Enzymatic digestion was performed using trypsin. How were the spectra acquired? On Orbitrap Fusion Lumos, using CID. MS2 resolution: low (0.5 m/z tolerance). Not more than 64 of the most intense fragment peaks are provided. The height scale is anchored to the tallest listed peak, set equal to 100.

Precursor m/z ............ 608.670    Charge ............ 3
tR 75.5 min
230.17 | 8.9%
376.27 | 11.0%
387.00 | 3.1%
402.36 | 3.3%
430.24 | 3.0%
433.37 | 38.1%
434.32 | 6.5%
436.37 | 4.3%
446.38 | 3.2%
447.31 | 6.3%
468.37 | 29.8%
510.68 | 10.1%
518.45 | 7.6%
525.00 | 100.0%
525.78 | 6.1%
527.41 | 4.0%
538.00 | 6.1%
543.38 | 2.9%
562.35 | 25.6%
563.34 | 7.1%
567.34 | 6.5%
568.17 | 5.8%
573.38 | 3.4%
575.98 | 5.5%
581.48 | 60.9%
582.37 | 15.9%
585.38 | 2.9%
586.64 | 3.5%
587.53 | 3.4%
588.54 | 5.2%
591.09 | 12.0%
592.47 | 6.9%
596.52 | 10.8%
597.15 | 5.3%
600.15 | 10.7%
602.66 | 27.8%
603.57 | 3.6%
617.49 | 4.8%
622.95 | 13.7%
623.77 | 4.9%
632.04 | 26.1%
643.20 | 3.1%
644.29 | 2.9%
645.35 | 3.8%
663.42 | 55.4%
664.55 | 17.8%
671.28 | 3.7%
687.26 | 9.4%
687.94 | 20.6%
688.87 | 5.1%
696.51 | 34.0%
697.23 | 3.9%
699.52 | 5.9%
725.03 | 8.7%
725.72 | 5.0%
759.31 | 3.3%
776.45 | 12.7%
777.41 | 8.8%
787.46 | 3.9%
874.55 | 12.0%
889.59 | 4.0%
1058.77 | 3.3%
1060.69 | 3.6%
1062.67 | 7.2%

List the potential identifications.
1. [TMT6plex]-EFHEYLITEGK[TMT6plex] (prob. 99%)

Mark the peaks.
ion	m/z
b6^2	525.00
b7^2	581.48
y4	663.42
y2	433.37
b9^2	696.51
b5^2	468.37
precursor-H2O^3	602.66
b8^2	632.04
y3	562.35
y4+i	664.55
b8-H2O^2	622.95
y5	776.45
y1	376.27
b9-H2O^2	687.26
b10^2	725.03
y3+i	563.34
y2+i	434.32
y6	889.59
y4-H2O	645.35

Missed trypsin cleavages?
No missed sites.

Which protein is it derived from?
tRNA dimethylallyltransferase (TRIT1, Q9H3H1), residues 287 to 297.

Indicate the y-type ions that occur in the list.
y1, y2, y3, y4, y5 and y6.